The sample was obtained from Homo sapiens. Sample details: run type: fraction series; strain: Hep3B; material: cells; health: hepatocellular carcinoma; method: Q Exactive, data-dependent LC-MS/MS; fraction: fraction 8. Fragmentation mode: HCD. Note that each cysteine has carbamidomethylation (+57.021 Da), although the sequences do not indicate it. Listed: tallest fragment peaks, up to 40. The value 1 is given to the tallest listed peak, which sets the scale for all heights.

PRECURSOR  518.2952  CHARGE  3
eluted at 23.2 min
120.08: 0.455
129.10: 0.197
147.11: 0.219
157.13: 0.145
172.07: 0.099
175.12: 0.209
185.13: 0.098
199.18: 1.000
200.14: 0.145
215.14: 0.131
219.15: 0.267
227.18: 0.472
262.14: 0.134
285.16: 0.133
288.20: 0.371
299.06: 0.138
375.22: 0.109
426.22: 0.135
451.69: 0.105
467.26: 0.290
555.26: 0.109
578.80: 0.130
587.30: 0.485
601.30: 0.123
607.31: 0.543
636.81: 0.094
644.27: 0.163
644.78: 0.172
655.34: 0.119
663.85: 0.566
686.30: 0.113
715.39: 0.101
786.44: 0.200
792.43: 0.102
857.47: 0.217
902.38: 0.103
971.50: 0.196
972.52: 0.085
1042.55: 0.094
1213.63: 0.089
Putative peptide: LLIGNANAAKPDLDK, 0.99
Modified residues: none | Chemical formula: C68H117N19O22 | Calculated mass: 1551.8621 Da | Cleavages seen: 11 of 14 | From protein: Mitochondrial import receptor subunit TOM70 (TOMM70, O94826) | Species: Homo sapiens | Measured neutral mass: 1551.864 Da | Residues the ladder does not order: A6-N7, P11-D12
Peak assignments: 129.10 = y1-H2O, 147.11 = y1, 172.07 = internal GN, 199.18 = a2, 200.14 = internal AK, 227.18 = b2, 262.14 = y2, 285.16 = internal IGN, 375.22 = y3, 578.80 = y11(2+), 587.30 = y5, 607.31 = y12(2+), 655.34 = y13-NH3(2+), 663.85 = y13(2+), 715.39 = y6, 786.44 = y7, 857.47 = y8, 1042.55 = y10